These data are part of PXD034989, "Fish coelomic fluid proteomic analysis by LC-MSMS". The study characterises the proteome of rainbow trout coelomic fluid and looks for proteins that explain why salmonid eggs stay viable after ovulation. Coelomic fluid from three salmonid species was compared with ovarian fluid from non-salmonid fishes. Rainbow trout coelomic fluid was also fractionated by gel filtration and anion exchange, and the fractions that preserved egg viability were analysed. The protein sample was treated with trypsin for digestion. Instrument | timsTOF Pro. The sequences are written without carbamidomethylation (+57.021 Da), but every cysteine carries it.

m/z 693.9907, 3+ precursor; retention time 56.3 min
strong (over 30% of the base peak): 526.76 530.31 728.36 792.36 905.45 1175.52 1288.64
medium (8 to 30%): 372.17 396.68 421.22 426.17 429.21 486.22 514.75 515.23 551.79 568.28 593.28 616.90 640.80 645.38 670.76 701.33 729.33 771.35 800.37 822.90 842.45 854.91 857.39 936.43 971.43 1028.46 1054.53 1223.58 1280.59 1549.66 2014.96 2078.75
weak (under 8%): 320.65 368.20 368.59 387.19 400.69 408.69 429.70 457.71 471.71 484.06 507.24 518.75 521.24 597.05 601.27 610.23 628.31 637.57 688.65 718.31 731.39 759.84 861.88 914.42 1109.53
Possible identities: {"AHYPPYAGGGGFLM[Oxidation]DGNLAR": "near certain, 99%"}
Calculated mass: 2078.9632 Da | Mass error: -6.2 ppm | Bond coverage: 12 of 19 | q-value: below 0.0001 | From protein: Hexosyltransferase (b3gnt7, A0A8D0AYR9) | Residues: 309-328
What each peak is: 792.36 is y7+ | 905.45 is y8+ | 530.31 is y5+ | 1175.52 is b12+ | 728.36 is y7-CH4SO+ | 526.76 is y9++ | 396.68 is y7++ | 1028.46 is b11+ | 1280.59 is y13+ | 372.17 is b3+ | 800.37 is b7+ | 1223.58 is y12+ | 729.33 is b6+ | 701.33 is a6+ | 971.43 is b10+ | 640.80 is y13++ | 854.91 is y17++ | 486.22 is b10++ | 857.39 is b8+ | 936.43 is y18++ | 429.21 is b8++ | 628.31 is y6-NH3+ | 914.42 is b9+ | 400.69 is b7++ | 718.31 is b14++ | 457.71 is b9++ | 1109.53 is y10+